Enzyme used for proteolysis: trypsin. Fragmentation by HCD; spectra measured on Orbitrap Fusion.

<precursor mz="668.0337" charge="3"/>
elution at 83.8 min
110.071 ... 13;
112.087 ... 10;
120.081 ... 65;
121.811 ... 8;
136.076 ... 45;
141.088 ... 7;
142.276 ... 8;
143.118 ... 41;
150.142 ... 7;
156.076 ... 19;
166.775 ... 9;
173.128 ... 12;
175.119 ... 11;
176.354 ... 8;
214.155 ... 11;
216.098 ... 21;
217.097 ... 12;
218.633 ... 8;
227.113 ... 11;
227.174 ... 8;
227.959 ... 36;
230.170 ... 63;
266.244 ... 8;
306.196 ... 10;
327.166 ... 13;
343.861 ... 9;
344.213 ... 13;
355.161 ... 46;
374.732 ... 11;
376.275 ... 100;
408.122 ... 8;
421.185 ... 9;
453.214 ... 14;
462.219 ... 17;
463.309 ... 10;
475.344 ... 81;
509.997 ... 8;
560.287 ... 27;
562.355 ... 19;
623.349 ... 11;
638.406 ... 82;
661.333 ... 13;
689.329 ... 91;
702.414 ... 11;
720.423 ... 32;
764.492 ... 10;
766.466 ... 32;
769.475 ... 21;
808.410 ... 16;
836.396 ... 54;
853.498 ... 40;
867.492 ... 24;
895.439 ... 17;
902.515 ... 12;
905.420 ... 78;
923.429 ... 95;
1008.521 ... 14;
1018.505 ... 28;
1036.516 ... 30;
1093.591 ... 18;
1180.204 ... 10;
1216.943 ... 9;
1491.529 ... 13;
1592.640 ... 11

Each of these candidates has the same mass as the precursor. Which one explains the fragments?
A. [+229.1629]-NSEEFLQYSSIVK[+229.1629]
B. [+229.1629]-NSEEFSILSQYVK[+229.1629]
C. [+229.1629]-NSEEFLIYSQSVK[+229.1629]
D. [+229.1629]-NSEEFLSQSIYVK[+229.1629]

Answer: B

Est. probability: 0.99
Labelled peaks:
376.275	y1 +K[+229.1629]
475.344	y2 +V
638.406	y3 +Y
766.466	y4 +Q
853.498	y5 +S
344.213	b1 +[+229.1629]-N
560.287	b3 +SE
689.329	b4 +E
836.396	b5 +F
923.429	b6 +S
1036.516	b7 +I
905.420	b6-H2O
1018.505	b7-H2O
661.333	a4
895.439	a6
1008.521	a7
216.098	int(SQ)
227.174	int(IL)
120.081	imm F
136.076	imm Y
230.170	intact tag